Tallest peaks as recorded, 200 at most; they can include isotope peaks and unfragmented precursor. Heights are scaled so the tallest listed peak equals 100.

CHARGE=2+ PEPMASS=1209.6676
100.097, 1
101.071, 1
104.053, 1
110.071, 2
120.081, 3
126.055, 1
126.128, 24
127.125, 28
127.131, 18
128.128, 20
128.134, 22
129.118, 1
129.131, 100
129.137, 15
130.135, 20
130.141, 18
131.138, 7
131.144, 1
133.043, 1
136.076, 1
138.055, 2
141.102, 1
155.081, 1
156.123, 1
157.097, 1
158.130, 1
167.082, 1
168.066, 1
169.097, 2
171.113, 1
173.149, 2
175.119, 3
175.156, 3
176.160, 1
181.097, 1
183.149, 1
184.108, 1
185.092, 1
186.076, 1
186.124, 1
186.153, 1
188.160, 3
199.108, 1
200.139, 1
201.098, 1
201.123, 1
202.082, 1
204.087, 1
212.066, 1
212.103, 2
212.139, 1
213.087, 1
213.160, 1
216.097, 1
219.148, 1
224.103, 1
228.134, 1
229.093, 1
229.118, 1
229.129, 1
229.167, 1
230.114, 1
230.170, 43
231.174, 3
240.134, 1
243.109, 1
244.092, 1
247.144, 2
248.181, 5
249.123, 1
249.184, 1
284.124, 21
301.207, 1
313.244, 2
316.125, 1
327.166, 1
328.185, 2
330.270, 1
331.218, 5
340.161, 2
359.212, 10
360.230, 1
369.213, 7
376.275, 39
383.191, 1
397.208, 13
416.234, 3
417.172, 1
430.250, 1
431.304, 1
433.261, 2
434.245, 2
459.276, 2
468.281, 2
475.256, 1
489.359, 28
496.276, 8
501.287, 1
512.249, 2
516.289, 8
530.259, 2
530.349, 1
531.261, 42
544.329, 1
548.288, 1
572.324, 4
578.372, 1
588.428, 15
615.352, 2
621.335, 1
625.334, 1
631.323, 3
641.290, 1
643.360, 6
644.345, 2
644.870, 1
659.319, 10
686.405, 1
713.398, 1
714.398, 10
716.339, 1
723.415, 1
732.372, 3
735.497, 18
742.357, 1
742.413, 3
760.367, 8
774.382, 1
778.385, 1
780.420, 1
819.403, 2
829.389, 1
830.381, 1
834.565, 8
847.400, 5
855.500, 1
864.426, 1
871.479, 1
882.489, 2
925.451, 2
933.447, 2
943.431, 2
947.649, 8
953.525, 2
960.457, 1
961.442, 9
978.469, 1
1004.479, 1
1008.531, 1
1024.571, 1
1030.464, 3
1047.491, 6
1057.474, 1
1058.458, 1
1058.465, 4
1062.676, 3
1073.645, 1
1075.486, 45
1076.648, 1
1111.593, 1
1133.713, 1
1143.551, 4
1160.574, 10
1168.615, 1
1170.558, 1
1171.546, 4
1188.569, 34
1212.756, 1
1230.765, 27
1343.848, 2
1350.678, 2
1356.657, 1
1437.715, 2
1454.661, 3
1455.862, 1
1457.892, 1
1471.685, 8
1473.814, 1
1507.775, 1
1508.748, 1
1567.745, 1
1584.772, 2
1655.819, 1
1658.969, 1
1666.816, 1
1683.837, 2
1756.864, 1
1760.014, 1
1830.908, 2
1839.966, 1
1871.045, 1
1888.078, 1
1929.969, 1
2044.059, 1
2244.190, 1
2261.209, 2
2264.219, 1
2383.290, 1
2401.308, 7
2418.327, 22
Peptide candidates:
* (+229.16)-EGDQTSNNIPADIVFVLK(+229.16): very strong
Mods: a TMT 6/10/11-plex tag on the N-terminus and a TMT 6/10/11-plex tag on K18 | Error: -0.1 ppm | Explained intensity: 83% | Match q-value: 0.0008 | From protein: DnaJ homolog subfamily B member 1 (DNAJB1, P25685) | Protein's organism: Homo sapiens
Identified fragments: imm. Q (101.071), imm. F (120.081), tag reporter (126.128), tag reporter (127.125), tag reporter (127.131), tag reporter (128.128), tag reporter (128.134), tag reporter (129.131), tag reporter (129.137), tag reporter (130.135), tag reporter (130.141), tag reporter (131.138), tag reporter (131.144), int. PA-CO (141.102), int. PA (169.097), int. NI-CO (200.139), int. NN-CO (201.098), int. DI-CO (201.123), int. SN (202.082), int. QT-H2O (212.103), int. IV (213.160), int. DQ-CO (216.097), int. VF-CO (219.148), int. NI (228.134), int. NN (229.093), int. DI (229.118), int. QT (230.114), whole tag (230.170), whole tag isotope (231.174), int. DQ (244.092), int. VF (247.144), int. PAD (284.124), int. SNN (316.125), int. DIV (328.185), a1+ (331.218), b1+ (359.212), int. IVF (360.230), y1+ (376.275), int. IPAD (397.208), b2+ (416.234), int. TSNN (417.172), int. DIVF (475.256), y2+ (489.359), int. PADIV (496.276), b3+ (531.261), y3+ (588.428), a4+ (631.323), b4+ (659.319), a5+ (732.372), y4+ (735.497), b5-H2O+ (742.357), b5+ (760.367), a6+ (819.403), b6-H2O+ (829.389), b6-NH3+ (830.381), y5+ (834.565), b6+ (847.400), a7+ (933.447), b7-H2O+ (943.431), y6+ (947.649), b7+ (961.442), a8+ (1047.491), b8-H2O+ (1057.474), b8-NH3+ (1058.465), y7+ (1062.676), b8+ (1075.486), y8+ (1133.713), a9+ (1160.574), b9-H2O+ (1170.558), b9-NH3+ (1171.546), b9+ (1188.569), y9-H2O+ (1212.756), y9+ (1230.765), y10+ (1343.848), b11+ (1356.657), b12-NH3+ (1454.661), y11+ (1457.892), b12+ (1471.685), b13-NH3+ (1567.745), b13+ (1584.772), y13+ (1658.969), b14-NH3+ (1666.816), b14+ (1683.837), y14+ (1760.014), b15+ (1830.908), y15-NH3+ (1871.045), y15+ (1888.078), b16+ (1929.969), p+ (2418.327)

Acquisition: In terms of species, the sample is from Homo sapiens. Sample conditions: material: esophageal biopsy; multiplexed: Barrett's esophagus, paired adjacent normal and non-Barrett's control biopsies. Proteolytic enzyme: trypsin. The instrument used was Q Exactive HF-X. The peak lists were processed by MaxQuant, which moves fragments of known charge to their 1+ m/z.